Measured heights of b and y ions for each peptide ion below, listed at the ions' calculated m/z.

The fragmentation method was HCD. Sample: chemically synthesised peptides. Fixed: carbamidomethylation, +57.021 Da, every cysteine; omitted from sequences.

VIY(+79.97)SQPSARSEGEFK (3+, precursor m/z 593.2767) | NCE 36
147.113 : 4600 [y1]
213.160 : 2800 [b2]
294.181 : 7300 [y2]
456.189 : 1600 [b3]
480.245 : 1200 [y4]
543.221 : 300 [b4]
554.275 : 8799 [y10++]
609.288 : 1801 [y5]
618.304 : 300 [y11++]
661.820 : 3101 [y12++]
696.320 : 700 [y6]
783.335 : 8901 [y13++]
839.877 : 1899 [y14++]
852.421 : 300 [y7]
923.458 : 300 [y8]
1010.490 : 1300 [y9]
1107.543 : 10000 [y10]
1322.634 : 700 [y12]

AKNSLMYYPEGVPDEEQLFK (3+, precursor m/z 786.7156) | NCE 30
147.113 : 500 [y1]
200.139 : 100 [b2]
294.181 : 400 [y2]
314.182 : 300 [b3]
401.214 : 200 [b4]
407.265 : 300 [y3]
486.236 : 200 [b8++]
503.248 : 4500 [y8++]
514.298 : 200 [b5]
535.324 : 300 [y4]
552.782 : 100 [y9++]
627.795 : 200 [b11++]
645.339 : 900 [b6]
664.366 : 500 [y5]
694.341 : 1000 [y12++]
775.872 : 200 [y13++]
793.409 : 1000 [y6]
808.402 : 2200 [b7]
857.404 : 100 [y14++]
908.436 : 1000 [y7]
971.466 : 3101 [b8]
1005.489 : 10000 [y8]
1068.518 : 200 [b9]
1104.557 : 300 [y9]
1161.579 : 1100 [y10]
1197.561 : 200 [b10]
1254.582 : 1000 [b11]
1290.621 : 300 [y11]
1387.674 : 1000 [y12]

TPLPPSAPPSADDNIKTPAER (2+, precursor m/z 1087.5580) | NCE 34
175.119 : 600 [y1]
199.108 : 900 [b2]
312.192 : 700 [b3]
409.245 : 400 [b4]
472.251 : 1500 [y4]
573.299 : 500 [y5]
664.366 : 800 [b7]
707.352 : 400 [y13++]
755.878 : 4900 [y14++]
791.397 : 300 [y15++]
834.913 : 300 [y16++]
883.439 : 1000 [y17++]
928.521 : 1400 [y8]
931.966 : 10000 [y18++]
1043.548 : 1300 [y9]
1158.575 : 400 [y10]
1316.644 : 300 [y12]
1413.697 : 1400 [y13]
1510.750 : 5298 [y14]
1581.787 : 700 [y15]
1668.819 : 600 [y16]
1765.871 : 1600 [y17]
1862.924 : 700 [y18]

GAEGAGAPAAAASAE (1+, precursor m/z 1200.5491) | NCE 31
306.130 : 600 [y3]
315.130 : 500 [b4]
386.167 : 900 [b5]
514.226 : 2100 [b7]
611.278 : 1000 [b8]
682.315 : 1600 [b9]
687.331 : 10000 [y8]
753.353 : 2200 [b10]
824.390 : 1600 [b11]
895.427 : 700 [b12]

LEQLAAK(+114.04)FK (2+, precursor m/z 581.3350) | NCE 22
147.113 : 2500 [y1]
243.134 : 5400 [b2]
294.181 : 2000 [y2]
371.193 : 7100 [b3]
460.272 : 6499 [y7++]
484.277 : 2900 [b4]
524.793 : 3000 [y8++]
536.319 : 3101 [y3]
555.314 : 2500 [b5]
607.356 : 6299 [y4]
626.351 : 1200 [b6]
678.393 : 10000 [y5]
791.477 : 6802 [y6]
868.489 : 1200 [b7]
919.536 : 6899 [y7]
1015.557 : 1100 [b8]
1048.579 : 900 [y8]

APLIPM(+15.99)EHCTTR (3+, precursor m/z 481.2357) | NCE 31
169.097 : 1200 [b2]
175.119 : 200 [y1]
282.181 : 800 [b3]
337.656 : 200 [y5++]
377.214 : 200 [y3]
395.265 : 200 [b4]
475.695 : 600 [y7++]
524.221 : 10000 [y8++]
537.245 : 700 [y4]
580.763 : 1700 [y9++]
637.305 : 200 [y10++]
674.304 : 600 [y5]
685.831 : 100 [y11++]
803.346 : 700 [y6]
950.382 : 300 [y7]
1047.435 : 1100 [y8]

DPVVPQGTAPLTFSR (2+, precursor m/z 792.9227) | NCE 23
213.087 : 200 [b2]
312.155 : 5400 [b3]
411.224 : 5801 [b4]
587.814 : 7202 [y11++]
636.335 : 100 [b6]
637.349 : 1300 [y12++]
720.404 : 400 [y6]
735.409 : 100 [y14++]
791.441 : 200 [y7]
865.441 : 200 [b9]
892.489 : 100 [y8]
949.510 : 400 [y9]
1077.569 : 200 [y10]
1174.621 : 10000 [y11]
1273.690 : 400 [y12]

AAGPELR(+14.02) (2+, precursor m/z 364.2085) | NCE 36
143.081 : 5200 [b2]
189.135 : 5801 [y1]
200.103 : 600 [b3]
264.661 : 8301 [y4++]
293.171 : 600 [y5++]
302.219 : 9702 [y2]
431.261 : 10000 [y3]
528.314 : 3201 [y4]
585.336 : 7202 [y5]
656.373 : 1200 [y6]

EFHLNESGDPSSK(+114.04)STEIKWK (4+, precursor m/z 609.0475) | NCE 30
147.113 : 500 [y1]
287.689 : 300 [y4++]
333.192 : 1100 [y2]
385.677 : 100 [b6++]
414.177 : 800 [b3]
429.193 : 300 [b7++]
457.704 : 200 [b8++]
461.287 : 700 [y3]
468.921 : 6299 [y11+++]
507.263 : 200 [y12+++]
515.217 : 200 [b9++]
526.270 : 100 [y13+++]
527.261 : 500 [b4]
555.281 : 100 [y14+++]
567.319 : 200 [y8++]
574.371 : 600 [y4]
610.835 : 1100 [y9++]
641.304 : 700 [b5]
654.351 : 1899 [y10++]
702.878 : 10000 [y11++]
719.691 : 200 [y18+++]
760.391 : 800 [y12++]
770.347 : 1200 [b6]
788.902 : 1801 [y13++]
804.461 : 400 [y6]
832.418 : 900 [y14++]
857.379 : 300 [b7]
865.884 : 200 [b15++]
891.493 : 600 [y7]
914.400 : 300 [b8]
1029.427 : 1300 [b9]
1133.631 : 100 [y8]
1220.663 : 100 [y9]

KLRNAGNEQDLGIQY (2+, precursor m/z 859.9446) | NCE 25
182.081 : 300 [y1]
242.186 : 100 [b2]
310.140 : 3799 [y2]
398.287 : 300 [b3]
423.224 : 400 [y3]
480.245 : 300 [y4]
512.330 : 200 [b4]
563.784 : 1000 [b10++]
583.367 : 500 [b5]
593.329 : 1300 [y5]
620.326 : 1700 [b11++]
648.836 : 3401 [b12++]
705.378 : 6401 [b13++]
708.356 : 200 [y6]
754.432 : 300 [b7]
769.408 : 10000 [b14++]
795.897 : 200 [y14++]
836.415 : 200 [y7]
883.474 : 800 [b8]
1011.533 : 1000 [b9]
1126.560 : 2500 [b10]
1239.644 : 1500 [b11]
1296.666 : 900 [b12]
1409.750 : 1801 [b13]

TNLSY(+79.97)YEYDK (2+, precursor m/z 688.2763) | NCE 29
147.113 : 800 [y1]
216.098 : 9502 [b2]
262.140 : 1100 [y2]
329.182 : 1300 [b3]
416.214 : 200 [b4]
425.203 : 1899 [y3]
524.189 : 400 [y7++]
554.246 : 1200 [y4]
580.731 : 1600 [y8++]
637.753 : 100 [y9++]
717.309 : 2500 [y5]
960.339 : 4500 [y6]
1047.371 : 10000 [y7]
1160.455 : 5498 [y8]
1274.498 : 300 [y9]

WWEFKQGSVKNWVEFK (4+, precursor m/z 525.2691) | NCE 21
294.181 : 1818 [y2]
373.166 : 1364 [b2]
522.292 : 454 [y4]
526.261 : 2273 [b12+++]
532.956 : 2273 [y13+++]
575.970 : 6362 [y14+++]
597.319 : 1818 [y10++]
637.997 : 6816 [y15+++]
651.321 : 10000 [b15+++]
661.349 : 909 [y11++]

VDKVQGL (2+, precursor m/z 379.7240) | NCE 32
132.102 : 6401 [y1]
189.123 : 3501 [y2]
215.103 : 1600 [b2]
317.182 : 4399 [y3]
343.198 : 7300 [b3]
416.250 : 1500 [y4]
442.266 : 1700 [b4]
544.345 : 4399 [y5]
570.325 : 300 [b5]
627.346 : 400 [b6]
659.372 : 10000 [y6]

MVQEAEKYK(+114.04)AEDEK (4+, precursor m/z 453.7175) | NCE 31
147.113 : 3101 [y1]
231.116 : 3101 [b2]
276.155 : 10000 [y2]
359.175 : 2100 [b3]
391.182 : 2600 [y3]
408.700 : 200 [b7++]
417.204 : 600 [y6++]
442.217 : 600 [y10+++]
485.232 : 200 [y11+++]
488.217 : 1700 [b4]
490.231 : 500 [b8++]
498.735 : 1000 [y7++]
520.225 : 2800 [y4]
527.918 : 400 [y12+++]
560.941 : 300 [y13+++]
562.783 : 3101 [y8++]
591.262 : 5601 [y5]
627.304 : 3101 [y9++]
662.823 : 4299 [y10++]
727.344 : 5098 [y11++]
791.373 : 1300 [y12++]
833.400 : 1200 [y6]
979.455 : 300 [b8]
996.463 : 1500 [y7]
1124.558 : 300 [y8]